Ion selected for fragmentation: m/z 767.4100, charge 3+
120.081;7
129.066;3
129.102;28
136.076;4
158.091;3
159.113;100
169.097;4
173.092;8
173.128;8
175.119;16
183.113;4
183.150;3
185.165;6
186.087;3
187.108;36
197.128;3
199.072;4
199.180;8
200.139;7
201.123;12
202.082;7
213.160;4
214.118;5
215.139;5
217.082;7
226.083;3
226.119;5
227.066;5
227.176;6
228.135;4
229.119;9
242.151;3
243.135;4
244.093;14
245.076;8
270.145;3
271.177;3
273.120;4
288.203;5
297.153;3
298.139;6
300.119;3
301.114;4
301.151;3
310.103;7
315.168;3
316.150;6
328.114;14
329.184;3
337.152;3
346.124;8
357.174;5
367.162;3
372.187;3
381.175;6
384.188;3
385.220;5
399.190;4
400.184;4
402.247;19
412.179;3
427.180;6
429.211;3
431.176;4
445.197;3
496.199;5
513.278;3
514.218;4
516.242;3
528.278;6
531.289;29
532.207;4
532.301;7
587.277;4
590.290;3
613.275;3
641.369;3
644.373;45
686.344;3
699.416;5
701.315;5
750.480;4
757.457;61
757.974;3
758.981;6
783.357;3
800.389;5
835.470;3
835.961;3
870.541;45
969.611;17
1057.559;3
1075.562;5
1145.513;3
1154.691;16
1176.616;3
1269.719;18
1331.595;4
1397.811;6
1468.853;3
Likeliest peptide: SVEDTVNSAKDGQVILLENLR 99%
Mods: none
Elemental formula: C97H166N28O36
Monoisotopic mass: 2299.2020 Da
Mass error: +2.7 ppm
Intensity explained: 77%
Cleavages seen: 16 of 20
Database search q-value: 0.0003
Fragment assignments: 158.091 y1-NH3 | 159.113 a2 | 169.097 b2-H2O | 173.128 int(TV-CO) | 175.119 y1 | 183.113 int(TV-H2O) | 185.165 int(VI-CO) | 186.087 int(GQ) | 187.108 b2 | 199.072 int(DT-H2O) | 199.180 int(IL-CO) | 200.139 int(AK) | 201.123 int(TV) | 202.082 int(NS) | 213.160 int(VI) | 214.118 int(VN) | 215.139 int(LE-CO) | 217.082 int(DT) | 226.083 int(EN-H2O) | 227.066 int(ED-H2O) | 227.176 int(IL) | 228.135 int(QV) | 229.119 int(VE) | 243.135 int(LE) | 244.093 int(EN) | 245.076 int(ED) | 271.177 y2-NH3 | 273.120 int(NSA) | 288.203 y2 | 298.139 b3-H2O | 301.114 int(DGQ) | 301.151 int(VNS) | 315.168 int(TVN) | 316.150 b3 | 328.114 int(EDT-H2O) | 346.124 int(EDT) | 357.174 int(LEN) | 372.187 int(VNSA) | 385.220 y3-NH3 | 400.184 int(DGQV) | 402.247 y3 | 429.211 int(KDGQ) | 431.176 b4 | 513.278 y4-H2O | 514.218 b5-H2O | 531.289 y4 | 644.373 y5 | 699.416 y12 2+ | 757.457 y6 | 835.470 y15 2+ | 870.541 y7 | 969.611 y8 | 1057.559 y19 2+ | 1154.691 y10 | 1269.719 y11 | 1397.811 y12 | 1468.853 y13

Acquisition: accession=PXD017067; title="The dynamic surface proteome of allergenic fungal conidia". Conditions of this sample: organism: Alternaria alternata; material: resting conidia. Protease: trypsin. The experiment used Q Exactive as its mass spectrometer.